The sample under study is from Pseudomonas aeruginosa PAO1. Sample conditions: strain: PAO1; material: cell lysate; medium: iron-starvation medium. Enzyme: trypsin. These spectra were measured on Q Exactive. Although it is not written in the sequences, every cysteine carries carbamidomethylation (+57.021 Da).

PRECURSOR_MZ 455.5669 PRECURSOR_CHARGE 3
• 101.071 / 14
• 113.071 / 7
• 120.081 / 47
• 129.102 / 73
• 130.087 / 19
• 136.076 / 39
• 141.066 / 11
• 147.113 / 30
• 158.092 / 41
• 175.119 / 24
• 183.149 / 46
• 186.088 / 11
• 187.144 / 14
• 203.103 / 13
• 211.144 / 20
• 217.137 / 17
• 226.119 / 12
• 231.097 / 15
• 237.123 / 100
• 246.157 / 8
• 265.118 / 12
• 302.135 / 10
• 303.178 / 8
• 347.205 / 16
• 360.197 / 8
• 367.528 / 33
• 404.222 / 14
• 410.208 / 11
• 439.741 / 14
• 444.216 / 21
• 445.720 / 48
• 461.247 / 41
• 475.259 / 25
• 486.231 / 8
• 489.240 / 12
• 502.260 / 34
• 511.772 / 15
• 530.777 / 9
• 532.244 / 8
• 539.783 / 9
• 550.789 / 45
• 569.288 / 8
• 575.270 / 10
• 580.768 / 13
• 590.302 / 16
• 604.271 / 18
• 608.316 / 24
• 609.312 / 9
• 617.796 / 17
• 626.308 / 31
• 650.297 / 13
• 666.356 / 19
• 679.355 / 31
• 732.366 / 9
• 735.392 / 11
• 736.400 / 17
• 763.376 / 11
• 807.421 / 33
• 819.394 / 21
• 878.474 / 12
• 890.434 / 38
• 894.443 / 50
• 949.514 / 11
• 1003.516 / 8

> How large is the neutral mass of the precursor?
1363.679 Da, the result of (m/z minus 1.00728) times 3.

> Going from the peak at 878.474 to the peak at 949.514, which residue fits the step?
Subtraction gives 71.040, which matches the residue mass of alanine (A) (71.037).

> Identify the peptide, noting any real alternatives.
NATEAAAGKGEAFK
ID confidence: high

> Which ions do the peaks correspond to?
147.11 is y1 +K, 736.40 is y7, 404.22 is y8²⁺ +A, 878.47 is y9 +A, 439.74 is y9²⁺, 949.51 is y10 +A, 475.26 is y10²⁺, 539.78 is y11²⁺ +E, 590.30 is y12²⁺ +T, 186.09 is b2 +NA, 129.10 is y1-H2O, 130.09 is y1-NH3, 530.78 is y11-H2O²⁺, 158.09 is a2, 302.14 is int. ATE, 120.08 is immonium F
Probably mixed in: TYPLASKDEQGR (3+, m/z 455.57): 175.12 is y1, 265.12 is b2, 360.20 is y3, 489.24 is y4, 604.27 is y5, 732.37 is y6, 819.39 is y7, 890.43 is y8, 1003.52 is y9